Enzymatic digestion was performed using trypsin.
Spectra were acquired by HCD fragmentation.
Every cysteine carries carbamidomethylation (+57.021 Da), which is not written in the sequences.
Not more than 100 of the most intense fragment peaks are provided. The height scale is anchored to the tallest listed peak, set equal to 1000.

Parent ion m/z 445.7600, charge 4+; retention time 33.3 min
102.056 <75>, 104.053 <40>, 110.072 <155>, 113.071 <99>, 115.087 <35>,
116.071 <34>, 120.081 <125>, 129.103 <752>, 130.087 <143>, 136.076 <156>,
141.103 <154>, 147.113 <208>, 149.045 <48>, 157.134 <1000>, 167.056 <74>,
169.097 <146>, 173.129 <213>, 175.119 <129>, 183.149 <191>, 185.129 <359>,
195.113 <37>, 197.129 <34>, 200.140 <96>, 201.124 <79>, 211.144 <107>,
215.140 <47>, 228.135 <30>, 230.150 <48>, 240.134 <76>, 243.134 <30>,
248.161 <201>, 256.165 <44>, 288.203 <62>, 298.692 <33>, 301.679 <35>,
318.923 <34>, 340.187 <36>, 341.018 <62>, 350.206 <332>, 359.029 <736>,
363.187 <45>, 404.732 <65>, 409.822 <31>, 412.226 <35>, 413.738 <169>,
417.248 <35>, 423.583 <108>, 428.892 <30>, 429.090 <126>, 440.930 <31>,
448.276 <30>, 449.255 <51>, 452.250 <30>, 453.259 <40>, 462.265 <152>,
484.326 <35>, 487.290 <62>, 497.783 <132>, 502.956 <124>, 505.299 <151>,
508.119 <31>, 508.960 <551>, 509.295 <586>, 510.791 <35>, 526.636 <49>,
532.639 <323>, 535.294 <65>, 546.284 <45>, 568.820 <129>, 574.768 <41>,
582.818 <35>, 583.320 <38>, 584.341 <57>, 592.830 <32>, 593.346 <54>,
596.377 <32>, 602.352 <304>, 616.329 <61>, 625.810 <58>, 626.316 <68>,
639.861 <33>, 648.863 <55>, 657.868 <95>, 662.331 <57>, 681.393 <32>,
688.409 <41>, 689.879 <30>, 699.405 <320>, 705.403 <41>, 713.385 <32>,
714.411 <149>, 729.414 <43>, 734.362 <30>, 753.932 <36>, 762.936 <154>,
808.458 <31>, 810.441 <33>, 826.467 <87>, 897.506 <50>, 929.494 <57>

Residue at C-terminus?
It is lysine (K).

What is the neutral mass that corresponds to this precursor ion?
Evaluating 4 × (m/z − 1.00728) gives 1779.011 Da.

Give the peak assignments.
y1 +K = 147.113, y2 +T = 248.161, y4 +SI = 448.276, y5 +G = 505.299, y6 +P = 602.352, y6++ = 301.679, y7 +P = 699.405, y7++ = 350.206, y9 +TE = 929.494, y11++ +KK = 593.346, y12++ +E = 657.868, y13++ +I = 714.411, y14++ +P = 762.936, y14+++ = 508.960, y15+++ +A = 532.639, b2 +AL = 185.129, b3 +A = 256.165, y1-H2O = 129.103, y1-NH3 = 130.087, y2-H2O = 230.150, y2-NH3++ = 116.071, y5-H2O = 487.290, y6-H2O = 584.341, y7-H2O = 681.393, y8-H2O = 810.441, y12-H2O++ = 648.863, y13-H2O++ = 705.403, y14-H2O++ = 753.932, b16-H2O++ = 808.458, a2 = 157.134, internal AP-CO = 141.103, internal AP = 169.097, internal SI-CO = 173.129, internal PI-CO = 183.149, internal PP = 195.113, internal IT-H2O = 197.129, internal SI = 201.124, internal PI = 211.144, internal IT = 215.140, internal IE = 243.134, internal PIE = 340.187, internal PPGSI = 452.250, internal PIEKK = 596.377, E immonium = 102.056, y14+++ M+1 = 509.295

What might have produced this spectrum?
ALAPIEKKTEPPGSITK, 99%